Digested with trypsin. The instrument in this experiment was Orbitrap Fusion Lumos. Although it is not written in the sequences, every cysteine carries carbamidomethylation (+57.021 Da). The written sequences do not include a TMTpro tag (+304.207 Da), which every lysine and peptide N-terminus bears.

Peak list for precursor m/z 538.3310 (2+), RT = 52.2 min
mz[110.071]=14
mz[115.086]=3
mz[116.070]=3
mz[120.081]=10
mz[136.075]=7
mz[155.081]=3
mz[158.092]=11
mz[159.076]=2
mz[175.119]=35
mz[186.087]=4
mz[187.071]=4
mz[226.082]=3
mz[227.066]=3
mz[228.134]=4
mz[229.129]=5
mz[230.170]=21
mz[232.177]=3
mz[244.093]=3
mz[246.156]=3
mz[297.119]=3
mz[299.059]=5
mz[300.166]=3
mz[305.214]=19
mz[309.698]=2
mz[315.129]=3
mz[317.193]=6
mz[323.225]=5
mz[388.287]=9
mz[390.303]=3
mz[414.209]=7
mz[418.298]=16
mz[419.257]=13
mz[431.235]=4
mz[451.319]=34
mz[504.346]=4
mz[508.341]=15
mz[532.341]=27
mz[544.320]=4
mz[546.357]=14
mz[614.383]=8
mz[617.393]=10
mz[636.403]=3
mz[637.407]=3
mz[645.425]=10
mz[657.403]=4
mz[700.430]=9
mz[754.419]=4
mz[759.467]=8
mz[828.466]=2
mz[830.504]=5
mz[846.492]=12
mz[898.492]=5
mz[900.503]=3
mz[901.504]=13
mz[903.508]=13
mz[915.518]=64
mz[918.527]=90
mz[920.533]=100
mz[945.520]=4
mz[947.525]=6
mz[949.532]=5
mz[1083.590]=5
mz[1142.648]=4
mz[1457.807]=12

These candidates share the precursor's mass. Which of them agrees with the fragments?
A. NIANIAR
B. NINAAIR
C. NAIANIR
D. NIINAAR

Option D. Matches (b and y ions) = 7 for A, 5 for B, 3 for C and 11 for D.

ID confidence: 0.99
Peak annotations: 175.119 y1; 246.156 y2; 317.193 y3; 431.235 y4; 544.320 y5; 657.403 y6; 419.257 b1; 532.341 b2; 645.425 b3; 759.467 b4; 830.504 b5; 158.092 y1-NH3; 229.129 y2-NH3; 300.166 y3-NH3; 414.209 y4-NH3; 504.346 a2; 305.214 cleaved tag